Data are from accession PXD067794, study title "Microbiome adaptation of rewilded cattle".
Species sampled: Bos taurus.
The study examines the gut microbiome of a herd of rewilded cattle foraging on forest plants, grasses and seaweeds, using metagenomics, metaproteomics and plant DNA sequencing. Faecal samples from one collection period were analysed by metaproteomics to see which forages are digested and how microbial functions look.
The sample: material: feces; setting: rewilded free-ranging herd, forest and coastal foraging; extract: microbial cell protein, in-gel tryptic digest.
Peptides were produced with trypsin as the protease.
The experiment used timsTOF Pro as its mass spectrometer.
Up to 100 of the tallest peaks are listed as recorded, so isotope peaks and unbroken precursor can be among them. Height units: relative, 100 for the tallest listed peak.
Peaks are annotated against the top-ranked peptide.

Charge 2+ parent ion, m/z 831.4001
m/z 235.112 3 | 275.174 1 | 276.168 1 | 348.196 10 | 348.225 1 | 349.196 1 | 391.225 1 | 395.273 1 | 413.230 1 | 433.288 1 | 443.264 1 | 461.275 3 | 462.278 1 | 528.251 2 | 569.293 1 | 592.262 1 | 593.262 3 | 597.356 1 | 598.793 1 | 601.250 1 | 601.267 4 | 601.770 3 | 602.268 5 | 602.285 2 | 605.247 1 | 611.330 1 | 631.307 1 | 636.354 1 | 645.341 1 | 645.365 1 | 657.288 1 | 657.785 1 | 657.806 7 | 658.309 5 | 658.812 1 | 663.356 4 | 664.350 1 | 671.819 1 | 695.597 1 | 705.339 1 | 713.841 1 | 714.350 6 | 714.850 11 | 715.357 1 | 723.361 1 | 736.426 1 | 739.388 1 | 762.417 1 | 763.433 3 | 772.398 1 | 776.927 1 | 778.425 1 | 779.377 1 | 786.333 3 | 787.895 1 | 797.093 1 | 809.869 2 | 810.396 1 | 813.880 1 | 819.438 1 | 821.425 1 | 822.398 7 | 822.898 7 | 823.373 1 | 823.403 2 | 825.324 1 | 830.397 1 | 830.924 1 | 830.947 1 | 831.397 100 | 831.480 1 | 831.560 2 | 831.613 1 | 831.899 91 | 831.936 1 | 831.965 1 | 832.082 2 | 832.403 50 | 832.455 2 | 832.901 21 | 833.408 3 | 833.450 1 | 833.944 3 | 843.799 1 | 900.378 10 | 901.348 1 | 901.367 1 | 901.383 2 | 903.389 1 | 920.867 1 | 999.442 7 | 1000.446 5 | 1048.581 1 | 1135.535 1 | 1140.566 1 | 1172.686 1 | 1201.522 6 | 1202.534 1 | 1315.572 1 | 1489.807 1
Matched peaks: 276.17 y2 +TR, 413.23 y3 +H, 528.25 y4 +D, 657.29 y5 +E, 786.33 y6 +E, 900.38 y7 +N, 999.44 y8 +V, 1201.52 y9 +W(ox), 601.27 y9++, 657.81 y10++ +I, 714.35 y11++ +L, 787.90 y12++ +F, 235.11 b2 +SF, 348.20 b3 +L, 461.28 b4 +I, 663.36 b5 +W(ox), 762.42 b6 +V, 592.26 y9-H2O++, 705.34 y11-H2O++, 779.38 y12-NH3++, 443.26 b4-H2O, 645.34 b5-H2O, 822.40 p-H2O++, 822.90 p-NH3++, 831.40 p++, 349.20 b3 M+1, 462.28 b4 M+1, 601.77 y9++ M+1, 658.31 y10++ M+1, 658.81 y10++ M+2, 823.40 p-NH3++ M+1, 901.38 y7 M+1, 1000.45 y8 M+1, 1202.53 y9 M+1
Call: SFLIW(ox)VNEEDHTR
Conf.: 0.90
Modified residues: oxidation on W5
Formula: C74H108N20O24
Theoretical neutral mass: 1660.7845 Da
Share of listed intensity explained: 45%
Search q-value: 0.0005
Neutral mass: 1660.786 Da
Stretches of unproven order: T12-R13